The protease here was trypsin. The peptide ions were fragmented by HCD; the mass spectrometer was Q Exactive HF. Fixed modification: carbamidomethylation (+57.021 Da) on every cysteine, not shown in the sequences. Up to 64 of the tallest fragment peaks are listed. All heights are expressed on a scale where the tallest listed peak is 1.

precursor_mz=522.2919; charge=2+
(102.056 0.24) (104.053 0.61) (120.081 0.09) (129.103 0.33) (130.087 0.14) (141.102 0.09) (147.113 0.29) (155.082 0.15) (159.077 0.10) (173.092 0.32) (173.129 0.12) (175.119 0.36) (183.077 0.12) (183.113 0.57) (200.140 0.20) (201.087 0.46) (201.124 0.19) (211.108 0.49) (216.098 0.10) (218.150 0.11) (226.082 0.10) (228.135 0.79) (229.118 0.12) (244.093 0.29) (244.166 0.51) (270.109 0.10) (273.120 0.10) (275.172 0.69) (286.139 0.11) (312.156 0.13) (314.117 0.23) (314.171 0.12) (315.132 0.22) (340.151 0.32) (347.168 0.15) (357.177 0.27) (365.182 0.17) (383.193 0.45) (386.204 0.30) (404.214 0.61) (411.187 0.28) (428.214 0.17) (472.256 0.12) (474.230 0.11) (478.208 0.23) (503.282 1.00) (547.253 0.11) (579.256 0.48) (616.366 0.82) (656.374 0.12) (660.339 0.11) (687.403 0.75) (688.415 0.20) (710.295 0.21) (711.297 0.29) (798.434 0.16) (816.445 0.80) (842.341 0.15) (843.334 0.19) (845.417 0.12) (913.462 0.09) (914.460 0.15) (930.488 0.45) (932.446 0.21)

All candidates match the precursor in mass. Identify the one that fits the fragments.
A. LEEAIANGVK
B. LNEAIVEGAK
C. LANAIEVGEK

Answer: B
Matched b and y ion counts: 2 for A, 12 for B and 2 for C.

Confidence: confident, 99%
Peaks accounted for:
ion	m/z
immonium E	102.06
y1-H2O	129.10
y1-NH3	130.09
y1	147.11
a2	200.14
y2-NH3	201.12
b2-NH3	211.11
NE-CO internal	216.10
y2	218.15
NE-H2O internal	226.08
b2	228.14
VE internal	229.12
NE internal	244.09
y3	275.17
VEG internal	286.14
EAI internal	314.17
NEA internal	315.13
b3-NH3	340.15
b3	357.18
y4-H2O	386.20
y4	404.21
b4-NH3	411.19
b4	428.21
y5	503.28
y6	616.37
y7	687.40
y8-H2O	798.43
y8	816.45
y9-NH3	913.46
y9	930.49
Probably co-isolated: EAMMTMGDR, charge 2, m/z 521.21; its peaks: y1 175.12, b2 201.09, y3 347.17, y4 478.21, y5 579.26, y6 710.30